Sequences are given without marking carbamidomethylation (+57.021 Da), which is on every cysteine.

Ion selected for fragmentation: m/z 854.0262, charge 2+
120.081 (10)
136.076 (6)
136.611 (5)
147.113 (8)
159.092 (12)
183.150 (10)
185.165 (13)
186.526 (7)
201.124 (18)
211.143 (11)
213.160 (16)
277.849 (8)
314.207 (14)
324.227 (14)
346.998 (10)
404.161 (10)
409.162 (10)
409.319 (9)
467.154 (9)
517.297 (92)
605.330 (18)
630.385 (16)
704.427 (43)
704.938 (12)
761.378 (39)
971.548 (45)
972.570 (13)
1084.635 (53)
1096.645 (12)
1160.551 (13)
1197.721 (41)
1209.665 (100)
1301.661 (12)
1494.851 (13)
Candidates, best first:
- VLSPILLNNILPTTAK | 99%
Modified residues: none | Precursor mass error: +2.1 ppm | Intensity explained: 53% | Source protein: Inner centromere protein (Incenp, Q9WU62) | Location: 257-272 | Taxon: Mus musculus | Observed mass: 1706.038 Da | Order not fixed by the main ion series: V1-L2, P4-I5, N8-I10, P12-A15
Annotation: [(147.113, "y1"), (183.150, "internal-PI-CO"), (185.165, "a2"), (201.124, "y2-NH3"), (211.143, "internal-PI"), (213.160, "b2"), (324.227, "internal-PIL"), (517.297, "y5"), (630.385, "y6"), (704.427, "y13(2+)"), (971.548, "y9"), (1084.635, "y10"), (1197.721, "y11")]

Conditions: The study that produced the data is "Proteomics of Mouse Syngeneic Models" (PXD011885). Source organism: Mus musculus. Conditions of this sample: strain: EMT6; tumor type: breast cancer; extract: membrane-enriched fraction. The protease used was trypsin. Recorded with HCD fragmentation (instrument: Q Exactive).